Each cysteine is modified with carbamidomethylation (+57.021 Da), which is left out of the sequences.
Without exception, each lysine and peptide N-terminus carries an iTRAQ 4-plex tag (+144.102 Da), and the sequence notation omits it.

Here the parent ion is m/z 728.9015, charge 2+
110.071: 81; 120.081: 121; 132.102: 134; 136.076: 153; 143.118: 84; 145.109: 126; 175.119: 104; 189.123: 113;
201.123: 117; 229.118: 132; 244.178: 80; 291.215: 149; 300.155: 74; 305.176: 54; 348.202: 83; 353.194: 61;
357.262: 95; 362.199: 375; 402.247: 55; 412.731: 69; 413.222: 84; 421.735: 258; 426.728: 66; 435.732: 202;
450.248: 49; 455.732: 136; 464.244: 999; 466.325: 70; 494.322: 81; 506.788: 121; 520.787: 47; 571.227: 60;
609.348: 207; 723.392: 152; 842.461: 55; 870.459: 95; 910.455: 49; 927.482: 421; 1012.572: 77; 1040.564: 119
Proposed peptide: VIHDNFGIVEGL
Certainty: 0.99
PTMs: only the fixed ones
Elemental formula: C64[13C]3H105N16[15N]O19
Mass error: +2.8 ppm
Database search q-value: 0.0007
What each peak is: b7 2+ at 464.244, b7 at 927.482, b4 at 609.348, b6 2+ at 435.732, b5 at 723.392, b7-NH3 2+ at 455.732, y1 at 132.102, internal VE at 229.118, cleaved tag at 145.109, immonium F at 120.081, b8 at 1040.564, internal VE-CO at 201.123, y2 at 189.123, b2 at 357.262, b6 at 870.459, immonium H at 110.071, b3 at 494.322, b1 at 244.178, a8 at 1012.572, y3-H2O at 300.155, a3 at 466.325, b6-H2O 2+ at 426.728, a6 at 842.461, b7-NH3 at 910.455, b8 2+ at 520.787

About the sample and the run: Sample species: Mus musculus. Sample conditions: material: sperm; itraq mix: Cmtm4 knockout and wild type. Protease used: trypsin. The instrument was Q Exactive.